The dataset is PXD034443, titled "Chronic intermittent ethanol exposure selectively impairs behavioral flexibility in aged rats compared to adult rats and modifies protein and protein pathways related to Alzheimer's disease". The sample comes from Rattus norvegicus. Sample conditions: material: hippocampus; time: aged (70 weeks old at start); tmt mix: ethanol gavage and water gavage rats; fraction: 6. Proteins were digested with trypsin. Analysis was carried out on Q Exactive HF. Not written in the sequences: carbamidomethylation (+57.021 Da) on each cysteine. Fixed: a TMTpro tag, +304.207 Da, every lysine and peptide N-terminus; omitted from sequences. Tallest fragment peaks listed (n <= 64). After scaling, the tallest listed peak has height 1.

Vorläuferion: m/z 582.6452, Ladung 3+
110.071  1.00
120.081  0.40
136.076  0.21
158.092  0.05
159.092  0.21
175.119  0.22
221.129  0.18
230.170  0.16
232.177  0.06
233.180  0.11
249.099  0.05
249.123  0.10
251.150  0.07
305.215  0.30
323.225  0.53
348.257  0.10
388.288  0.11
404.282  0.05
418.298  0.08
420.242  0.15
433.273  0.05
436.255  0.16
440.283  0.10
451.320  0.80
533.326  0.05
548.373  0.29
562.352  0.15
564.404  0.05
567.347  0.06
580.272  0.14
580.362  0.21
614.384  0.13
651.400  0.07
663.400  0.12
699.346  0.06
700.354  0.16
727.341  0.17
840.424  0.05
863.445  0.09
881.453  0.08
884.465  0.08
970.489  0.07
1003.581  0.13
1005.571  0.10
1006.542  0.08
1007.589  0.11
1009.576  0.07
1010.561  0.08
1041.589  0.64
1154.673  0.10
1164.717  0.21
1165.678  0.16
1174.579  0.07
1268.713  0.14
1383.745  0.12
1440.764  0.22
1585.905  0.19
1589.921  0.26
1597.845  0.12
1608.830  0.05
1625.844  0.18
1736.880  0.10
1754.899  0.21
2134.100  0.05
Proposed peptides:
#1 DCFIPCTPK	almost certain
Formula: C65[13C]14H126N14[15N]4O21S2 | Monoisotopic mass: 1744.9137 Da | Matched intensity: 22% | Protein: C-1-tetrahydrofolate synthase, cytoplasmic (Mthfd1, P27653) | Location: 142-150 | Taxon: Rattus norvegicus | Order not shown by the fragments: P5-T7
Labelled peaks:
* 120.081 = imm F
* 305.215 = cleaved tag
* 420.242 = b1
* 451.320 = y1
* 548.373 = y2
* 580.272 = b2
* 699.346 = a3
* 727.341 = b3
* 840.424 = b4